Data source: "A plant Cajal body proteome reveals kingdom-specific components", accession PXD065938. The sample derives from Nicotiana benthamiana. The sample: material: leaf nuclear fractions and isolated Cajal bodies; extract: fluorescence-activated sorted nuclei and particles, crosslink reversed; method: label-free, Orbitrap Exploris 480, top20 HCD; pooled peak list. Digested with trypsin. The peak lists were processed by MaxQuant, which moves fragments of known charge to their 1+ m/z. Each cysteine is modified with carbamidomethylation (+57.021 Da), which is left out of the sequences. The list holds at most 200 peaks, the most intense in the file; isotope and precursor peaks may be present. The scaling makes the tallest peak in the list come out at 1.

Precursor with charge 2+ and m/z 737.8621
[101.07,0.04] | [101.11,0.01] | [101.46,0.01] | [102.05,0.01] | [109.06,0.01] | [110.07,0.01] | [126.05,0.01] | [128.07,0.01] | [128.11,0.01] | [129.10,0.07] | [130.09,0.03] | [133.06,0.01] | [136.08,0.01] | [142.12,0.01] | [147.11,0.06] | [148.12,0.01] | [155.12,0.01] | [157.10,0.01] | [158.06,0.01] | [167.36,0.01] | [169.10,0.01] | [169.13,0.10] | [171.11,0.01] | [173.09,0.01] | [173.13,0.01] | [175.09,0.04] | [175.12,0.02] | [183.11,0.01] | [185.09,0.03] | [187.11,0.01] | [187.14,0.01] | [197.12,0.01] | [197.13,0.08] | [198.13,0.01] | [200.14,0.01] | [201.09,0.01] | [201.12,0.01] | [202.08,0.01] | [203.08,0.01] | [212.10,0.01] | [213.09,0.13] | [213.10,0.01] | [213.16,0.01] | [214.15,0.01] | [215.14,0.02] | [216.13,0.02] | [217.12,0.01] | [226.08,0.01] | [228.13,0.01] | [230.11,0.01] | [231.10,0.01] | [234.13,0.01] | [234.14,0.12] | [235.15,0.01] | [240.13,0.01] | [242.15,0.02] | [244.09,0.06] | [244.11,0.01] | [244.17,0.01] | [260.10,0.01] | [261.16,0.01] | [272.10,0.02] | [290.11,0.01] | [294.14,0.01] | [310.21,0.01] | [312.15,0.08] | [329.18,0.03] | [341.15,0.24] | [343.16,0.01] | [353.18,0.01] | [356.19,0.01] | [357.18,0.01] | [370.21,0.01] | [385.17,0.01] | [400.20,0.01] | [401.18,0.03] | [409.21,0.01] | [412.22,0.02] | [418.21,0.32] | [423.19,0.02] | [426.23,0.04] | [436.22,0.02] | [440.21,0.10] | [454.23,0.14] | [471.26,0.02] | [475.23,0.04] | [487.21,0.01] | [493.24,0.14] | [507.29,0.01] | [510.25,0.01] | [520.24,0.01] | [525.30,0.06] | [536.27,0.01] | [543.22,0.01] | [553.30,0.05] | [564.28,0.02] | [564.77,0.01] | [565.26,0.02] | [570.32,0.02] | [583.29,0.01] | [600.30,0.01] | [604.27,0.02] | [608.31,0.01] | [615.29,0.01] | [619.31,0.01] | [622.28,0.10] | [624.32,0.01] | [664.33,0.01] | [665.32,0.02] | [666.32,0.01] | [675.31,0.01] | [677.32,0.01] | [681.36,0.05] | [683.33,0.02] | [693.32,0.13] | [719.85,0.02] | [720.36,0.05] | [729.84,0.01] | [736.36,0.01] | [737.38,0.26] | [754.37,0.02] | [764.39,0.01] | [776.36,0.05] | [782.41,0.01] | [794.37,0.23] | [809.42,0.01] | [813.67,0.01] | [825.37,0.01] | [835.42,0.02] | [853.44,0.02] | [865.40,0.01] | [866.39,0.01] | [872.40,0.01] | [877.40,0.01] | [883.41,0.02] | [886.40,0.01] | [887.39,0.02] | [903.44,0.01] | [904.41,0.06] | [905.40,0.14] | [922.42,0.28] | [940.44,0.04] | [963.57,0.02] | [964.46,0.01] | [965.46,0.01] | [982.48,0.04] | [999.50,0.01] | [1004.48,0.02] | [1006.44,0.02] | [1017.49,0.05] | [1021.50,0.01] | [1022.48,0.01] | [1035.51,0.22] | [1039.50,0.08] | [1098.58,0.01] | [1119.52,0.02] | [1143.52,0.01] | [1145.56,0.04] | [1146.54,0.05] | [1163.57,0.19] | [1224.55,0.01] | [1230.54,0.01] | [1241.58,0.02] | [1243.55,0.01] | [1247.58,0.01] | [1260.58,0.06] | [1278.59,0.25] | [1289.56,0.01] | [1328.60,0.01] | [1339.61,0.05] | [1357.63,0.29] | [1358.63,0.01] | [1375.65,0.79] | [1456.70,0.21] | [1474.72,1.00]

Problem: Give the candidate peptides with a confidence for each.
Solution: VPDQLQTAEGW(ox)SK - fairly high, 90%

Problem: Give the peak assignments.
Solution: [(101.07, "imm. Q"), (101.11, "imm. K"), (102.05, "imm. E"), (129.10, "y1-H2O"), (130.09, "y1-NH3"), (147.11, "y1"), (148.12, "y1 iso1"), (169.13, "a2"), (173.09, "int(TA)"), (185.09, "int(PD-CO)"), (197.13, "b2"), (198.13, "b2 iso1"), (201.09, "int(AE)"), (212.10, "int(QT-H2O)"), (213.09, "int(PD)"), (214.15, "int(QL-CO)"), (216.13, "y2-H2O"), (217.12, "y2-NH3"), (230.11, "int(QT)"), (234.14, "y2"), (235.15, "y2 iso1"), (242.15, "int(QL)"), (244.09, "int(DQ)"), (260.10, "int(GW(ox))"), (272.10, "int(W(ox)S-H2O)"), (290.11, "int(W(ox)S)"), (294.14, "b3-H2O"), (312.15, "b3"), (341.15, "int(PDQ)"), (357.18, "int(DQL)"), (370.21, "int(QLQ)"), (412.22, "a4"), (418.21, "y3-H2O"), (423.19, "b4-NH3"), (436.22, "y3"), (440.21, "b4"), (454.23, "int(PDQL)"), (471.26, "int(QLQT)"), (475.23, "y4-H2O"), (493.24, "y4"), (525.30, "a5"), (536.27, "b5-NH3"), (553.30, "b5"), (604.27, "y5-H2O"), (622.28, "y5"), (664.33, "b6-NH3"), (675.31, "y6-H2O"), (681.36, "b6"), (683.33, "int(PDQLQT)"), (693.32, "y6"), (764.39, "b7-H2O"), (776.36, "y7-H2O"), (782.41, "b7"), (794.37, "y7"), (853.44, "b8"), (904.41, "y8-H2O"), (905.40, "y8-NH3"), (922.42, "y8"), (964.46, "b9-H2O"), (965.46, "b9-NH3"), (982.48, "b9"), (1017.49, "y9-H2O"), (1021.50, "b10-H2O"), (1022.48, "b10-NH3"), (1035.51, "y9"), (1039.50, "b10"), (1145.56, "y10-H2O"), (1146.54, "y10-NH3"), (1163.57, "y10"), (1224.55, "b11-NH3"), (1241.58, "b11"), (1260.58, "y11-H2O"), (1278.59, "y11"), (1328.60, "b12"), (1357.63, "y12-H2O"), (1358.63, "y12-H2O iso1"), (1375.65, "y12"), (1474.72, "parent")]

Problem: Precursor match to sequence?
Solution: Referenced to the computed m/z of 737.8623, the error is -0.2 ppm.

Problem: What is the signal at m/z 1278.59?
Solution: m/z 1278.59 is assigned as y11, that is, the last 11 residues (DQLQTAEGWSK), charge 1+.

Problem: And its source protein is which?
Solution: Photosystem I reaction center subunit XI, chloroplastic (LOC104221829, A0A1U7WAK9, Nicotiana sylvestris), residues 178 to 190; it is shared, with other genes numbering 4.